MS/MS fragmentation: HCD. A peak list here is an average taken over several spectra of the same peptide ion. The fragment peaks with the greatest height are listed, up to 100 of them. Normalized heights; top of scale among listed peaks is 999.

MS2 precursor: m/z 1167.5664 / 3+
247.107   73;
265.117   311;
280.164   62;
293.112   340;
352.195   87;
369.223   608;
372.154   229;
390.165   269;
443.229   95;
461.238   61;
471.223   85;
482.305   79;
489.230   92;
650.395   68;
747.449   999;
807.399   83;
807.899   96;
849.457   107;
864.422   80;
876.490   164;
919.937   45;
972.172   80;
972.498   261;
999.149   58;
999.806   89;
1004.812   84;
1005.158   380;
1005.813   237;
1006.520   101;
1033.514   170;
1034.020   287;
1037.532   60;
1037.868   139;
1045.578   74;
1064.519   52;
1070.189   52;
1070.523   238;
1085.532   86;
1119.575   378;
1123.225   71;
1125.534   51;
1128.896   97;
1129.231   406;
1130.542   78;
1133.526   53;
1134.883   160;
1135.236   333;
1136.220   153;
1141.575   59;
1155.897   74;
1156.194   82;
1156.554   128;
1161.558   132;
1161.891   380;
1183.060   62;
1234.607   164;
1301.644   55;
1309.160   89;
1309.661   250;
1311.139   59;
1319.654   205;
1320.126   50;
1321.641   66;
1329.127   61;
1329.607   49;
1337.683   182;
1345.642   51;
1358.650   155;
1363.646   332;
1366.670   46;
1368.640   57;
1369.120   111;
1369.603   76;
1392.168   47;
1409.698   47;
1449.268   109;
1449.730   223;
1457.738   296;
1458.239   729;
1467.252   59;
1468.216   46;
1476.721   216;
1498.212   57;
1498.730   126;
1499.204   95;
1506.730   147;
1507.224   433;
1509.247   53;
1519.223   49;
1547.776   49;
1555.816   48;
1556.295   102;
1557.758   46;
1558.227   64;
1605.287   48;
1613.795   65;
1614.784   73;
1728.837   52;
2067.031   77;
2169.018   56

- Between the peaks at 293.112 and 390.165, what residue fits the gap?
  Between the peaks lies a gap of 97.053, matching proline (P), for which the residue mass is 97.053.

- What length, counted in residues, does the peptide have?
  Residue count: 30.

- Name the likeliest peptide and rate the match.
  EYPVPSLPTRQS(ph)PLQNHLEDNEEPPALPPR
Confidence in the match: good, 85%
Next best: EYPVPSLPT(ph)RQSPLQNHLEDNEEPPALPPR, speculative, 10%
Localization is not certain.

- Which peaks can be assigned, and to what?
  [(265.117, "a2"), (293.112, "b2"), (352.195, "y3-NH3"), (369.223, "y3"), (372.154, "b3-H2O"), (390.165, "b3"), (461.238, "a4"), (471.223, "b4-H2O"), (482.305, "y4"), (489.230, "b4"), (650.395, "y6"), (747.449, "y7"), (807.399, "y14²⁺"), (807.899, "y14²⁺ M+1"), (864.422, "y15²⁺"), (876.490, "y8"), (919.937, "y16-NH3²⁺"), (1033.514, "y18²⁺"), (1034.020, "y18²⁺ M+1"), (1070.189, "y28³⁺"), (1119.575, "y10"), (1125.534, "b19-NH3²⁺"), (1161.558, "precursor-H2O³⁺"), (1161.891, "precursor-NH3³⁺"), (1183.060, "b20-NH3²⁺"), (1234.607, "y11"), (1309.160, "y23-H3PO4²⁺"), (1309.661, "y23-H3PO4²⁺ M+1"), (1337.683, "b12-H3PO4"), (1345.642, "y12-H2O"), (1363.646, "y12"), (1369.120, "b23-NH3²⁺"), (1369.603, "b23-NH3²⁺ M+1"), (1457.738, "y26-H3PO4²⁺"), (1458.239, "y26-H3PO4²⁺ M+1"), (1476.721, "y13"), (1498.212, "y26-NH3²⁺"), (1498.730, "y26-NH3²⁺ M+1"), (1506.730, "y26²⁺"), (1507.224, "y26²⁺ M+1"), (1555.816, "y28-H3PO4²⁺"), (1556.295, "y28-H3PO4²⁺ M+1"), (1558.227, "b27-NH3²⁺"), (1613.795, "y14"), (1614.784, "b29-H3PO4²⁺")]